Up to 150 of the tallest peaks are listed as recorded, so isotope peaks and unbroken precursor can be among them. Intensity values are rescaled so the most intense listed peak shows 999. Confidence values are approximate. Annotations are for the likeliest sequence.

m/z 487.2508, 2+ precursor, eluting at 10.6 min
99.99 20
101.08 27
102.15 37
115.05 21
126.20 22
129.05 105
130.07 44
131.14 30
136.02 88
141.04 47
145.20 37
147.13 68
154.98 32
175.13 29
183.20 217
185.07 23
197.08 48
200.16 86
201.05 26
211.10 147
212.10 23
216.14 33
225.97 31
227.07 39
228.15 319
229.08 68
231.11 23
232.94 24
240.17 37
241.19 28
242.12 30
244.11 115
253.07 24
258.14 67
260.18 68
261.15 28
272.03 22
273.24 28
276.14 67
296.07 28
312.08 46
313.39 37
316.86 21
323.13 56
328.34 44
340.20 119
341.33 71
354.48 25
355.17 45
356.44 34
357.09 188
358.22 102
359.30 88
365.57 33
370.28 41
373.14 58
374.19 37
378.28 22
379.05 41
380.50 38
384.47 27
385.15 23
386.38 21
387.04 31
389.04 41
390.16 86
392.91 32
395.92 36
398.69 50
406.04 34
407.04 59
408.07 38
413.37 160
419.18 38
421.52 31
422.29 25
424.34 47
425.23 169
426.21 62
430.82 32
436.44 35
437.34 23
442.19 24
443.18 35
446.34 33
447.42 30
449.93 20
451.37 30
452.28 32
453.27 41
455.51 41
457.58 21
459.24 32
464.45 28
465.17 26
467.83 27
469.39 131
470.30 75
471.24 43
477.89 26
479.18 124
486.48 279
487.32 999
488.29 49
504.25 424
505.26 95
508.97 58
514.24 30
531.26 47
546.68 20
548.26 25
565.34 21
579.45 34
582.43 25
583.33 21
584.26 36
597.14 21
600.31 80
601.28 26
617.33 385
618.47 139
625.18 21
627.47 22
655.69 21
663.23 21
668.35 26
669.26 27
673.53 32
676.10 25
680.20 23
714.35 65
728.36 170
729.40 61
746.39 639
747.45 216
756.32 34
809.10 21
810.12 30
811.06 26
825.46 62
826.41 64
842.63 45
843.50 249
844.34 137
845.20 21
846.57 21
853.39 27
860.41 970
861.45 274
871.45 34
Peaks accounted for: [(147.13, "y1"), (276.14, "y2"), (390.16, "y3"), (504.25, "y4"), (617.33, "y5"), (746.39, "y6"), (860.41, "y7"), (228.15, "b2"), (357.09, "b3"), (584.26, "b5"), (129.05, "y1-H2O"), (600.31, "y5-NH3"), (728.36, "y6-H2O"), (211.10, "b2-NH3"), (340.20, "b3-NH3"), (452.28, "b4-H2O"), (453.27, "b4-NH3"), (200.16, "a2"), (505.26, "y4 13C"), (601.28, "y5-NH3 13C"), (618.47, "y5 13C"), (747.45, "y6 13C"), (861.45, "y7 13C")]
Call: INELNNEK 0.99
Modifications: none | Monoisotopic mass: 972.4876 Da | Bond coverage: 7 of 7 | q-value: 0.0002 | Protein match: Chromosome partition protein Smc (smc, B8I7R8) | Position in protein: 458-465

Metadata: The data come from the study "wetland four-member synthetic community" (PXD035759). Cleavage enzyme: trypsin. Instrument = LTQ Orbitrap Elite; fragmentation = HCD. Expect fragment mass errors of up to 0.5 m/z.